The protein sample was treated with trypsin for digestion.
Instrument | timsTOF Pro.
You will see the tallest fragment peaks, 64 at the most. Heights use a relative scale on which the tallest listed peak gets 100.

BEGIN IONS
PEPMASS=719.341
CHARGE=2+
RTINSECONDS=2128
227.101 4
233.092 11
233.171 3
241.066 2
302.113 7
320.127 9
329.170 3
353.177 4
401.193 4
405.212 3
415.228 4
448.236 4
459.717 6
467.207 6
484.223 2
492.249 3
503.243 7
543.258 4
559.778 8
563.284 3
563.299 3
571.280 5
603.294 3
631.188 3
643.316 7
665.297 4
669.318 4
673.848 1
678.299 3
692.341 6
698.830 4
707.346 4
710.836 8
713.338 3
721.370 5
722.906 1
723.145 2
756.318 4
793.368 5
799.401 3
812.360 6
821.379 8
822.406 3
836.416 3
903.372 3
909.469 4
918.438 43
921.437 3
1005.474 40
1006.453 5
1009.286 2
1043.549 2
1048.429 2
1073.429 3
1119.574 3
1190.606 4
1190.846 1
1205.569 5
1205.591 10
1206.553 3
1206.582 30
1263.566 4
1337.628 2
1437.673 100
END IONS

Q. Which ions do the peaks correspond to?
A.
| m/z | ion |
|---|---|
| 1437.673 | precursor |
| 918.438 | y7 |
| 1005.474 | y8 |
| 233.092 | b2 |
| 1205.591 | y10 |
| 320.127 | b3 |
| 559.778 | y9²⁺ |
| 710.836 | precursor-NH3²⁺ |
| 821.379 | y6 |
| 302.113 | b3-H2O |
| 503.243 | y8²⁺ |
| 459.717 | y7²⁺ |
| 692.341 | y5 |
| 1263.566 | b11 |
| 415.228 | y3-NH3 |
| 563.299 | y4 |
| 603.294 | y10²⁺ |

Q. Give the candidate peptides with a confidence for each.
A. TMSISPEEMEKR (0.99)

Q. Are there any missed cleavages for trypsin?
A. 1 left uncut: after K11.